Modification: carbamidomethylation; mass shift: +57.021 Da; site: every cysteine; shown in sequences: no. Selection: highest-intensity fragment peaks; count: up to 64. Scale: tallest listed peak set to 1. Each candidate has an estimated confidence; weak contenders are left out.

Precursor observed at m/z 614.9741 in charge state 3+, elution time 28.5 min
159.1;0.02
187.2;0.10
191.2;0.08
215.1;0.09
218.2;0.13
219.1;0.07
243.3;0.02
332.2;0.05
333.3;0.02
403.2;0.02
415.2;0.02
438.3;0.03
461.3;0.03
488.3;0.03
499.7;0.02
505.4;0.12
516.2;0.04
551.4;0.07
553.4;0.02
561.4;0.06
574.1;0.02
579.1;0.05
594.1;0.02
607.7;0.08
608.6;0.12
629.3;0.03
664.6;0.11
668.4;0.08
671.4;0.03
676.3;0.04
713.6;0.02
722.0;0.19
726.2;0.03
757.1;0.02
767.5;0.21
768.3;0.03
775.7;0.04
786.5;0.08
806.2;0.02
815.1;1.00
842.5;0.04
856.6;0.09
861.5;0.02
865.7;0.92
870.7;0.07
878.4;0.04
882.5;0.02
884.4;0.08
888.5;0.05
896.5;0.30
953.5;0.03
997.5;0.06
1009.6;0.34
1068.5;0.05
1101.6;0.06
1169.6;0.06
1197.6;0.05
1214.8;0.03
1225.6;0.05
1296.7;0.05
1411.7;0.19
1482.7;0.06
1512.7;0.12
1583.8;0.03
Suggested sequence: ITGEDIIGRPDDEVDAK, probability 0.99
Modifications: none; Theoretical neutral mass: 1841.9007 Da; Precursor mass error: -0.1 ppm; Intensity explained: 56%; Cleavages seen: 12 of 16; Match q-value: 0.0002; Neutral mass: 1841.900 Da
Annotation:
159.1;0.02 [none]
187.2;0.10 [a2]
191.2;0.08 [none]
215.1;0.09 [b2]
218.2;0.13 [y2]
219.1;0.07 [none]
243.3;0.02 [none]
332.2;0.05 [none]
333.3;0.02 [none]
403.2;0.02 [none]
415.2;0.02 [none]
438.3;0.03 [none]
461.3;0.03 [none]
488.3;0.03 [none]
499.7;0.02 [none]
505.4;0.12 [none]
516.2;0.04 [b5]
551.4;0.07 [y10^2]
553.4;0.02 [none]
561.4;0.06 [y5]
574.1;0.02 [none]
579.1;0.05 [none]
594.1;0.02 [none]
607.7;0.08 [y11^2]
608.6;0.12 [none]
629.3;0.03 [b6]
664.6;0.11 [y12^2]
668.4;0.08 [none]
671.4;0.03 [none]
676.3;0.04 [y6]
713.6;0.02 [none]
722.0;0.19 [y13^2]
726.2;0.03 [none]
757.1;0.02 [none]
767.5;0.21 [none]
768.3;0.03 [none]
775.7;0.04 [none]
786.5;0.08 [y14^2]
806.2;0.02 [none]
815.1;1.00 [y15^2]
842.5;0.04 [none]
856.6;0.09 [y16-18^2]
861.5;0.02 [none]
865.7;0.92 [y16^2]
870.7;0.07 [none]
878.4;0.04 [none]
882.5;0.02 [none]
884.4;0.08 [none]
888.5;0.05 [y8]
896.5;0.30 [none]
953.5;0.03 [none]
997.5;0.06 [none]
1009.6;0.34 [none]
1068.5;0.05 [none]
1101.6;0.06 [y10]
1169.6;0.06 [none]
1197.6;0.05 [y11-17]
1214.8;0.03 [y11]
1225.6;0.05 [none]
1296.7;0.05 [none]
1411.7;0.19 [b13]
1482.7;0.06 [none]
1512.7;0.12 [none]
1583.8;0.03 [none]

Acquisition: Cleavage enzyme: trypsin. Spectra from Orbitrap Fusion Lumos. Fragment tolerance: 0.5 m/z.